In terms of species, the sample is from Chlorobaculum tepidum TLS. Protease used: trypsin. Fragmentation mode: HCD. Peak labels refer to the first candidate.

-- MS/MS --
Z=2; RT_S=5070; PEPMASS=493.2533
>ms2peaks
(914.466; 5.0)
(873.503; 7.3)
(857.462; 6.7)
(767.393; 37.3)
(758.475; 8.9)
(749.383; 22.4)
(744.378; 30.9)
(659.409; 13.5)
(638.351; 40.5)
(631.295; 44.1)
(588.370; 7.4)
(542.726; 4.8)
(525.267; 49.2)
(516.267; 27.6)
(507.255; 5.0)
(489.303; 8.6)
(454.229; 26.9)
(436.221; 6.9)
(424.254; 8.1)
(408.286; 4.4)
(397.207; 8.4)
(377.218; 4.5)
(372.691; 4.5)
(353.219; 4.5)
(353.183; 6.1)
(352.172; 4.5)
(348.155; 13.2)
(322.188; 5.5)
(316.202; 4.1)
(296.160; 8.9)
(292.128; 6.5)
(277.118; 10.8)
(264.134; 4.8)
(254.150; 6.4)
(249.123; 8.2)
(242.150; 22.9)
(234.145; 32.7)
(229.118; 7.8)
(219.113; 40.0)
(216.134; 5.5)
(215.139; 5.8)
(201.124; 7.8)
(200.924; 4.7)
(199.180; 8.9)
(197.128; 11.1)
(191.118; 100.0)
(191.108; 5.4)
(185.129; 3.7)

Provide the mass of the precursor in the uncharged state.
The calculation (m/z − 1.00728) × 2 returns 984.492 Da.

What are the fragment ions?
234.15 is y2, 397.21 is y3, 454.23 is y4, 525.27 is y5, 638.35 is y6, 767.39 is y7, 914.47 is y8, 219.11 is b2, 348.16 is b3, 216.13 is y2-18, 436.22 is y4-18, 507.26 is y5-18, 749.38 is y7-18, 191.12 is a2, 185.13 is int. IA, 242.15 is int. IAG, 249.12 is int. FE-28, 277.12 is int. FE, 292.13 is int. AGY

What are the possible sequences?
AFEIAGYSK
Reliability: 99%
Also possible: -
Likely interfering peptide: IDVAVATVAK (2+), giving 229.12 is b2, 489.30 is y5, 588.37 is y6, 659.41 is y7, 758.48 is y8, 873.50 is y9